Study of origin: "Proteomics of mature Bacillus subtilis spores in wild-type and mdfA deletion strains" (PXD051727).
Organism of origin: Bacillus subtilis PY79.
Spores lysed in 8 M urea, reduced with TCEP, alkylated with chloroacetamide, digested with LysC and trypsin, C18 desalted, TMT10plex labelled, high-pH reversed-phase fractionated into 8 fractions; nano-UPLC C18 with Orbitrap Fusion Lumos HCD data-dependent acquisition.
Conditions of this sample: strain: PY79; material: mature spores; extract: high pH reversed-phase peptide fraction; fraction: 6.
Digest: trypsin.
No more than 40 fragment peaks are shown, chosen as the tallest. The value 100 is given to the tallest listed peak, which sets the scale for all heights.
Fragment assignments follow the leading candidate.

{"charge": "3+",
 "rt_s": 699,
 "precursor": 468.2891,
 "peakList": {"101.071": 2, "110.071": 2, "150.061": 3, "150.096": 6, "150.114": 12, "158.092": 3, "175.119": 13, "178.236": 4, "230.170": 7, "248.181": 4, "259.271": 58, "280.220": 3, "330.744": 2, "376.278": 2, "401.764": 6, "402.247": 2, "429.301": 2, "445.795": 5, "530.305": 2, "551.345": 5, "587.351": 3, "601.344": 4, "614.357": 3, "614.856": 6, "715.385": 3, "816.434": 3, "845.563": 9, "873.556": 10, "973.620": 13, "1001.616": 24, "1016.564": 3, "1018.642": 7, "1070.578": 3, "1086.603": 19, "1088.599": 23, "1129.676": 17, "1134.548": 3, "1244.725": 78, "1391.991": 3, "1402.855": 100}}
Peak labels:
y1 +R: 175.119
y3 +QV: 402.247
y4 +Q: 530.305
y5 +A: 601.344
y6 +N: 715.385
y7 +T: 816.434
b3²⁺ +(+229.16)-K(+229.16)TN: 401.764
b4 +A: 873.556
b5 +Q: 1001.616
b6 +Q: 1129.676
y1-NH3: 158.092
a4: 845.563
a5: 973.620
precursor: 1402.855
Q immonium: 101.071
whole tag: 230.170
Rank 1: (+229.16)-K(+229.16)TNAQQVR (confident)
PTMs: a TMT 6/10/11-plex tag on the N-terminus and a TMT 6/10/11-plex tag on K1
Formula: C54[13C]8H109N17[15N]2O17
Mass error: -0.2 ppm
Bond coverage: 7 of 7
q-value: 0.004